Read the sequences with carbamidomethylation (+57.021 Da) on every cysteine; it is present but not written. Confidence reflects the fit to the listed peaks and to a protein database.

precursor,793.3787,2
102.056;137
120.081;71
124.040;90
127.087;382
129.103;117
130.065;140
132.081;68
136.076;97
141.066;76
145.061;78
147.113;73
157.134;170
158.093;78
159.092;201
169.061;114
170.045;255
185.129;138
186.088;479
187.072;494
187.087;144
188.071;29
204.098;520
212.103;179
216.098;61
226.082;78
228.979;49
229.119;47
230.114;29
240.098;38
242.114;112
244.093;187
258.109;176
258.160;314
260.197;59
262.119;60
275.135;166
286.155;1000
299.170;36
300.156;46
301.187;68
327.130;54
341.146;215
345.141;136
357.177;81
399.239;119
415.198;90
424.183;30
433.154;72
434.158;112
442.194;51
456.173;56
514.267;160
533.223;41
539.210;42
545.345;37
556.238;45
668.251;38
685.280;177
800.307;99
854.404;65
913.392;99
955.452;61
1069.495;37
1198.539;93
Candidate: VWLDPNETNEIANA
P(correct): 0.99
Next best: nothing close
Mods: none
Molecular formula: C69H104N18O25
Calculated mass: 1584.7420 Da
Precursor mass error: +0.5 ppm
Bond coverage: 9 of 13
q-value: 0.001
Organism: Mus musculus
Order taken from the database: V1-W2, P5-E7, N13-A14
Peak assignments: 204.10: y2+, 275.14: y3+, 286.16: b2+, 399.24: b3+, 514.27: b4+, 854.40: b7+, 955.45: b8+, 1069.50: b9+, 1198.54: b10+, 186.09: y2-H2O+, 187.07: y2-NH3+, 258.11: y3-NH3+, 258.16: a2+, 299.17: int. IAN, 327.13: int. DPN, 341.15: int. PNE, 345.14: int. NET, 357.18: int. NEI, 415.20: int. WLD, 442.19: int. PNET, 456.17: int. DPNE, 556.24: int. PNETN, 685.28: int. PNETNE, 102.06: imm E, 159.09: imm W

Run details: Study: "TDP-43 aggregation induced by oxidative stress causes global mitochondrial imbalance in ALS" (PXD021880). The biological material was derived from Mus musculus. Protein cleavage by trypsin. Acquisition instrument: Q Exactive HF. Fragment m/z values are singly charged equivalents where a charge could be assigned, and as recorded otherwise.